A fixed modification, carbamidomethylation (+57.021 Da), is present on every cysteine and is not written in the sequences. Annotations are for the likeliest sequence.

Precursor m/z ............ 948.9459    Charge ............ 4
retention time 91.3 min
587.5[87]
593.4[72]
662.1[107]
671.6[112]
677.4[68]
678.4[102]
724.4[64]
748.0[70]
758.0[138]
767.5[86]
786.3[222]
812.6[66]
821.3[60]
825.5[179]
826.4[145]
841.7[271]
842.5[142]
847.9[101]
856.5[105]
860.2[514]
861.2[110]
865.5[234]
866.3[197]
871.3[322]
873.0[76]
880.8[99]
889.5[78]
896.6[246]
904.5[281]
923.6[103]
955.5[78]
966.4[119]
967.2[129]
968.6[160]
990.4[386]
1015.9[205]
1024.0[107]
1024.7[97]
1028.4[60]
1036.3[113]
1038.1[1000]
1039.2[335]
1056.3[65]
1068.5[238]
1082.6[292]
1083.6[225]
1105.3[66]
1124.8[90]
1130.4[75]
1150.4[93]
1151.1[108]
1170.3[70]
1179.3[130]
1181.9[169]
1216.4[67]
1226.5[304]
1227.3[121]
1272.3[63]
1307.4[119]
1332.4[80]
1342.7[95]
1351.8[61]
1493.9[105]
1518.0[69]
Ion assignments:
- y5, 678.4
- y6 +F, 825.5
- y7 +A, 896.6
- y9 +DA, 1082.6
- y14, 1493.9
- y16 2+ +PQ, 860.2
- y22 2+, 1226.5
- b11, 1342.7
- b14 2+ +PIA, 812.6
- b17 2+ +HQW, 1038.1
- b20 2+ +PQG, 1179.3
- b27 3+, 990.4
- b20-H2O 2+, 1170.3
- a8 or b24 3+, 904.5
- y9 13C, 1083.6
Possible sequences:
1. LDTSR[+0.9840]DGWHSWPIAHQWPQGPSAVDAAFSWEEK: tentative, 45%
2. LDTSRDGWHSWPIAHQ[+0.9840]WPQGPSAVDAAFSWEEK: doubtful, 15%
3. LDTSRDGWHSWPIAHQWPQGPSAVDAAFSWEEK via the M+1 peak: doubtful, 5%
4. another sequence or form: doubtful, 35%
Precursor neutral mass: 3791.754 Da

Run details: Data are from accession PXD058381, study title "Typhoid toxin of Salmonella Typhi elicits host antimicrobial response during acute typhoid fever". Organism of origin: Homo sapiens. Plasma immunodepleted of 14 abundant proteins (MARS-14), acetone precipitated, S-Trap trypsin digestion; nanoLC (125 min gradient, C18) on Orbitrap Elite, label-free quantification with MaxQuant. Experimental condition: material: blood plasma, immunodepleted of 14 abundant proteins. Peptides were generated by digestion with trypsin. How were the spectra acquired? On LTQ Orbitrap Elite, using CID. Expect fragment mass errors of up to 0.5 m/z.